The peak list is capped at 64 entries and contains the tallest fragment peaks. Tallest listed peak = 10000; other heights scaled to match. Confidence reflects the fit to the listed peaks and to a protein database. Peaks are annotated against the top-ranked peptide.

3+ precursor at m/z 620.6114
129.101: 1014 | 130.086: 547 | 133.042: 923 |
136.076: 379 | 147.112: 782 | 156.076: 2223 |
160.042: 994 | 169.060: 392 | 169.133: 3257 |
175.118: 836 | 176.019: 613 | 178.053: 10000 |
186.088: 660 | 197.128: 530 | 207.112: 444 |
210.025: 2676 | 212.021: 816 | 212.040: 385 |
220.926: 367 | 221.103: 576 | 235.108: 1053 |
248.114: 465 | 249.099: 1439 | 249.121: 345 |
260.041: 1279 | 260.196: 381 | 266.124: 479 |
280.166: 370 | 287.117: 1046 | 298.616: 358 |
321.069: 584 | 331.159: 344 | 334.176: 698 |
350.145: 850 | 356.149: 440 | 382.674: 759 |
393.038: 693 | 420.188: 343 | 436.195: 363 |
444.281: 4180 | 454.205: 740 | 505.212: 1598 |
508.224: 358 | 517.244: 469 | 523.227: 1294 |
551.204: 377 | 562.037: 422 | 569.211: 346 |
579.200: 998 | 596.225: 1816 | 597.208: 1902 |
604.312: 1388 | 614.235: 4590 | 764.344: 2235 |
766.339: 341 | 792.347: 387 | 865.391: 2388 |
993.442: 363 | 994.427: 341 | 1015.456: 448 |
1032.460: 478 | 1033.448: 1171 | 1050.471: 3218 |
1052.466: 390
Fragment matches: y1 = 147.11, y2 = 260.20, y4 = 444.28, y5 = 604.31, y6 = 764.34, y6^2 = 382.67, y7 = 865.39, y8 = 993.44, y9 = 1050.47, b2 = 266.12, b4 = 454.21, b5 = 614.24, b6^2 = 356.15, y1-H2O = 129.10, y1-NH3 = 130.09, y9-H2O = 1032.46, y9-NH3 = 1033.45, b2-H2O = 248.11, b2-NH3 = 249.10, b3-NH3 = 350.15, b4-H2O = 436.20, b5-H2O = 596.23, b5-NH3 = 597.21, b5-H2O^2 = 298.62, b7-H2O = 792.35, int PV-CO = 169.13, int GQ = 186.09, int PV = 197.13, int C[Carbamidomethyl]C[Carbamidomethyl] = 321.07, imm C(cam) = 133.04
Rank 1: QHTSC[Carbamidomethyl]PVGQTC[Carbamidomethyl]C[Carbamidomethyl]PSLK
ID confidence: almost certain, 99%
Molecular formula: C74H122N24O26S3
Share of listed intensity explained: 53%
Backbone bonds with an ion: 12 of 15
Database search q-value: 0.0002
Species: Mus musculus
Order not fixed by the main ion series: Q1-H2, T3-S4, P13-S14

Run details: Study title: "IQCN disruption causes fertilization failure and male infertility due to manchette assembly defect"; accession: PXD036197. This one is from Mus musculus. The proteins underwent trypsin digestion. Tandem mass spectra were obtained on Q Exactive HF. These are deconvoluted peaks, so an ion of higher charge, the precursor included, can appear at its 1+ m/z.